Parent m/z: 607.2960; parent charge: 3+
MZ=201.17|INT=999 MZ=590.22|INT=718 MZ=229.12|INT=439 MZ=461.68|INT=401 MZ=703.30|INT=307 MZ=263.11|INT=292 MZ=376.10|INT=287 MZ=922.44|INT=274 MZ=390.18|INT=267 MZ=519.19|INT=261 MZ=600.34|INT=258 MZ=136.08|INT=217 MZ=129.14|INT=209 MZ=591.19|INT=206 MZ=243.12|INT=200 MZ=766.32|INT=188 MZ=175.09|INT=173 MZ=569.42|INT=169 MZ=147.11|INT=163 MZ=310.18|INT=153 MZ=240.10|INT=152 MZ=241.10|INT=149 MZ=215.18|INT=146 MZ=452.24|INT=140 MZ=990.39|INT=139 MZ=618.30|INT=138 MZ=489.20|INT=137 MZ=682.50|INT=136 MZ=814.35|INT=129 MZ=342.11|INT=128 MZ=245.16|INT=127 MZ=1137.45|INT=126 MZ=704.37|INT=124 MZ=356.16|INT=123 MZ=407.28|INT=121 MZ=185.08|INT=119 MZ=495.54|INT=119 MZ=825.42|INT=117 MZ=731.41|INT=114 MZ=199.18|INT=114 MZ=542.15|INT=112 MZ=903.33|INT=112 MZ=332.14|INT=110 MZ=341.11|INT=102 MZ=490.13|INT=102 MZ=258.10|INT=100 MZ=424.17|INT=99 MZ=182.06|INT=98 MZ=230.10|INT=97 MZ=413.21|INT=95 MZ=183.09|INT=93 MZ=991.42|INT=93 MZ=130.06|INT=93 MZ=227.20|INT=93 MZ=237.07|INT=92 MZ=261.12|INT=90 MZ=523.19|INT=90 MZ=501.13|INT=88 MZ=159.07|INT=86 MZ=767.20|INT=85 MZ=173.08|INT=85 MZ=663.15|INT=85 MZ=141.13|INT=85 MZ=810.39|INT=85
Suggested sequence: DM(+15.99)LLELEEQLAESQR - 0.99
Mods: oxidation on M2
Intensity explained: 29%
From protein: Leucine-rich repeat flightless-interacting protein 1 (Lrrfip1, Q3UZ39)
Species: Mus musculus
Neutral mass: 1818.866 Da
Residues whose order the peaks leave open: D1-M2, E7-Q9, S13-Q14
Annotated peaks:
MZ=201.17|INT=999(none) MZ=590.22|INT=718(y5+) MZ=229.12|INT=439(none) MZ=461.68|INT=401(none) MZ=703.30|INT=307(y6+) MZ=263.11|INT=292(b2+) MZ=376.10|INT=287(b3+) MZ=922.44|INT=274(none) MZ=390.18|INT=267(y3+) MZ=519.19|INT=261(y4+) MZ=600.34|INT=258(none) MZ=136.08|INT=217(none) MZ=129.14|INT=209(none) MZ=591.19|INT=206(y5+ isotope) MZ=243.12|INT=200(none) MZ=766.32|INT=188(none) MZ=175.09|INT=173(y1+) MZ=569.42|INT=169(none) MZ=147.11|INT=163(none) MZ=310.18|INT=153(none) MZ=240.10|INT=152(none) MZ=241.10|INT=149(none) MZ=215.18|INT=146(none) MZ=452.24|INT=140(none) MZ=990.39|INT=139(none) MZ=618.30|INT=138(b5+) MZ=489.20|INT=137(b4+) MZ=682.50|INT=136(none) MZ=814.35|INT=129(b14-H2O++ or y7-NH3+) MZ=342.11|INT=128(none) MZ=245.16|INT=127(none) MZ=1137.45|INT=126(none) MZ=704.37|INT=124(y6+ isotope) MZ=356.16|INT=123(none) MZ=407.28|INT=121(none) MZ=185.08|INT=119(none) MZ=495.54|INT=119(none) MZ=825.42|INT=117(none) MZ=731.41|INT=114(b6+) MZ=199.18|INT=114(none) MZ=542.15|INT=112(none) MZ=903.33|INT=112(none) MZ=332.14|INT=110(none) MZ=341.11|INT=102(none) MZ=490.13|INT=102(none) MZ=258.10|INT=100(none) MZ=424.17|INT=99(none) MZ=182.06|INT=98(none) MZ=230.10|INT=97(none) MZ=413.21|INT=95(none) MZ=183.09|INT=93(none) MZ=991.42|INT=93(none) MZ=130.06|INT=93(none) MZ=227.20|INT=93(none) MZ=237.07|INT=92(none) MZ=261.12|INT=90(none) MZ=523.19|INT=90(none) MZ=501.13|INT=88(none) MZ=159.07|INT=86(none) MZ=767.20|INT=85(none) MZ=173.08|INT=85(none) MZ=663.15|INT=85(none) MZ=141.13|INT=85(none) MZ=810.39|INT=85(none)

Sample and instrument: The sample is from Mus musculus. The study asks how the cytoskeletal protein betaIV-spectrin regulates sprouting angiogenesis and VEGF receptor 2 signaling. Proteomes and phosphoproteomes of control and betaIV-spectrin knockdown (shRNA) mouse embryonic endothelial cells were compared by label-free LC-MS/MS. Sample details: material: endothelial cells. The data come from Orbitrap Fusion Lumos. Low-resolution MS/MS; allow 0.5 m/z on fragment masses.